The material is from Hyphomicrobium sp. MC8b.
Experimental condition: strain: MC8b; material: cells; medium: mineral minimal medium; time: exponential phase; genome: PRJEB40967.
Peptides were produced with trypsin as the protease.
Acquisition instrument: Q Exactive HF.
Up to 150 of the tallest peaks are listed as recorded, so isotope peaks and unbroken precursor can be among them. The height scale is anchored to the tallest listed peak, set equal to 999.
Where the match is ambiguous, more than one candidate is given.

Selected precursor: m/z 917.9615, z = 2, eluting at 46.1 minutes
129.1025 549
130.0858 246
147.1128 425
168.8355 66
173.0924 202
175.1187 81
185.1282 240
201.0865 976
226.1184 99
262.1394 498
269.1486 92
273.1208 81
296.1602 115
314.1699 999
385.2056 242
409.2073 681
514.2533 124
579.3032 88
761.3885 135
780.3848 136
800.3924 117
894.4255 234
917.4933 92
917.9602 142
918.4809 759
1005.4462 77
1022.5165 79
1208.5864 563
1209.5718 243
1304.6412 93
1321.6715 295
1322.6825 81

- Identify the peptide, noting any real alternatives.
  AELAELGEKNSNAVFDK
Confidence in the match: almost certain

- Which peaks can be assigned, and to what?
  m/z 129.1025: y1-H2O
m/z 130.0858: y1-NH3
m/z 147.1128: y1
m/z 173.0924: a2
m/z 185.1282: int LA
m/z 201.0865: b2
m/z 262.1394: y2
m/z 273.1208: int SNA
m/z 296.1602: b3-H2O
m/z 314.1699: b3
m/z 385.2056: b4
m/z 409.2073: y3
m/z 514.2533: b5
m/z 579.3032: y5
m/z 761.3885: y14++
m/z 780.3848: y7
m/z 894.4255: y8
m/z 917.9602: prec++
m/z 1022.5165: y9
m/z 1208.5864: y11
m/z 1304.6412: y12-NH3
m/z 1321.6715: y12
m/z 1322.6825: y12 iso1